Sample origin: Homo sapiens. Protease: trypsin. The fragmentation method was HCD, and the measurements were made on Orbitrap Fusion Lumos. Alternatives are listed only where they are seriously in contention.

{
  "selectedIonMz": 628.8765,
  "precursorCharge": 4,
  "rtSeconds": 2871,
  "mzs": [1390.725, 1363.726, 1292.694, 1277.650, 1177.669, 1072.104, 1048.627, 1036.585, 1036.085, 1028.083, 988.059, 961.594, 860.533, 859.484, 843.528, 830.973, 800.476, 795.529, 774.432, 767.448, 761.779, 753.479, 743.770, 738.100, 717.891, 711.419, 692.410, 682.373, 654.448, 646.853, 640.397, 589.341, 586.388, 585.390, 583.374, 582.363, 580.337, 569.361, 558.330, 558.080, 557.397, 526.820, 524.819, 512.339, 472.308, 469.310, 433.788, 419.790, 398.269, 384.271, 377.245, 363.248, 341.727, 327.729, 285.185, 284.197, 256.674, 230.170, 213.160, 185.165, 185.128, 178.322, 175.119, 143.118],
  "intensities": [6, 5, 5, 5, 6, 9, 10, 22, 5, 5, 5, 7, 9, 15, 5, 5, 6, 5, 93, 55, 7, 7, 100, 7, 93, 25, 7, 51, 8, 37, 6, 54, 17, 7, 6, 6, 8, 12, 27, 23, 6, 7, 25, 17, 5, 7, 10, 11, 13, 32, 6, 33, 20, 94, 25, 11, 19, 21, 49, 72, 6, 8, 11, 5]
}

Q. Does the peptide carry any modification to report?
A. Yes, the following: a TMT 6/10/11-plex tag on K6 and a TMT 6/10/11-plex tag on K20.

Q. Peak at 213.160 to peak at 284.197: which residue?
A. The match is alanine (A): gap 71.037, residue mass 71.037.

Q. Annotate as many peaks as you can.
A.
| m/z | ion |
|---|---|
| 175.119 | y1+ +R |
| 961.594 | y7+ |
| 1048.627 | y8+ +S |
| 524.819 | y8++ |
| 1177.669 | y9+ +E |
| 589.341 | y9++ |
| 1292.694 | y10+ +D |
| 646.853 | y10++ |
| 1363.726 | y11+ +A |
| 682.373 | y11++ |
| 717.891 | y12++ +A |
| 774.432 | y13++ +L |
| 830.973 | y14++ +I |
| 859.484 | y15++ +G |
| 692.410 | y16+++ +K(+229.16) |
| 711.419 | y17+++ +G |
| 743.770 | y18+++ +P |
| 558.080 | y18++++ |
| 767.448 | y19+++ +A |
| 800.476 | y20+++ +V |
| 213.160 | b2+ +IV |
| 284.197 | b3+ +A |
| 795.529 | b6+ +PGK(+229.16) |
| 398.269 | b6++ |
| 586.388 | y3-NH3+ |
| 843.528 | y6-NH3+ |
| 580.337 | y9-H2O++ |
| 185.165 | a2+ |
| 185.128 | int(LA) |
| 472.308 | int(GK(+229.16)G) |
| 512.339 | int(PGK(+229.16)) |
| 569.361 | int(PGK(+229.16)G) |
| 583.374 | int(APGK(+229.16)) |
| 585.390 | int(GK(+229.16)GI) |
| 230.170 | whole tag |
| 558.330 | y18++++ M+1 |

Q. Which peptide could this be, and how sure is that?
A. IVAPGK(+229.16)GILAADESTGSIAK(+229.16)R - confident, 99%